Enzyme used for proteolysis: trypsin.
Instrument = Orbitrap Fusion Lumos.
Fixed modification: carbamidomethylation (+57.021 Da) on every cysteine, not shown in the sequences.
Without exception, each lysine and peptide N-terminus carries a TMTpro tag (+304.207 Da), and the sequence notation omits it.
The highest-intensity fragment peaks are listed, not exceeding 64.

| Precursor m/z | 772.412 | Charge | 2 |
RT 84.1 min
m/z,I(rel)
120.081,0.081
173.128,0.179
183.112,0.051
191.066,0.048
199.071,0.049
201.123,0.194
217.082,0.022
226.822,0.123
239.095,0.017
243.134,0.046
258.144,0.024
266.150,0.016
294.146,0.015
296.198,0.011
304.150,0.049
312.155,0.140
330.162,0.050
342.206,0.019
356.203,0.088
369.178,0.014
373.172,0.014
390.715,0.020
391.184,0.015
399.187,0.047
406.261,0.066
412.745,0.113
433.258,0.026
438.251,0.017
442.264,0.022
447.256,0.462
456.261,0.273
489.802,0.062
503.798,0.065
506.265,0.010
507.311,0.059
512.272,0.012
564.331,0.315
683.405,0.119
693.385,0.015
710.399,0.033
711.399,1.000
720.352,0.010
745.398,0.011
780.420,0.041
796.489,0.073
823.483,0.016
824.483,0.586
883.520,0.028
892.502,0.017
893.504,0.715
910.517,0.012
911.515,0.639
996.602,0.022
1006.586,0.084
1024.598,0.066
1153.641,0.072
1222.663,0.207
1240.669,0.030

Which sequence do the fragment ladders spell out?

Precursor at m/z 772.412 and 2+, hence neutral mass 1542.809 Da.

Stepping through the y ions from the C-terminus, beginning from water plus a proton (19.018):
y2 191.066: +172.048 = a mass that would fit D + G
y3 304.150: +113.084 = L/I
y4 391.184: +87.034 = S
End of the y ladder to MH+: 1152.63 = an open gap

The b ladder begins at 1.007 (a proton) and is read from the N-terminus:
b1 406.261: +405.254 = T with the terminal +304.21
b2 507.311: +101.050 = T
b3 564.331: +57.020 = G
b4 711.399: +147.068 = F
b5 824.483: +113.084 = L/I
b6 911.515: +87.032 = S
b7 1024.598: +113.083 = L/I
b8 1153.641: +129.043 = E
b9 1240.669: +87.028 = S
Remainder from the last b ion to MH+ minus water: 285.14 = a mass that would fit E + R, or V + W

That gives TTGFLSLESL[172.048 Da]; these steps do not settle the rest. L is written for L/I.

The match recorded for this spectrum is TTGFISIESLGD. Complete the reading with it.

172.048: GD, 172.048 by calculation
Total: 1542.810 Da calculated, 1542.809 Da from the precursor.

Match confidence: 99%
Peak annotations: F immonium 120.081 | internal-IS-CO 173.128 | internal-IS-H2O 183.112 | y2 191.066 | internal-ES-H2O 199.071 | internal-IS 201.123 | internal-ES 217.082 | internal-IE 243.134 | internal-SLG 258.144 | y3 304.150 | y4-H2O 373.172 | y4 391.184 | b1 406.261 | b2 507.311 | b3 564.331 | a4 683.405 | b4-H2O 693.385 | b4 711.399 | a5 796.489 | b5 824.483 | a6 883.520 | b6-H2O 893.504 | b6 911.515 | a7 996.602 | b7-H2O 1006.586 | b7 1024.598 | b8 1153.641 | b9-H2O 1222.663 | b9 1240.669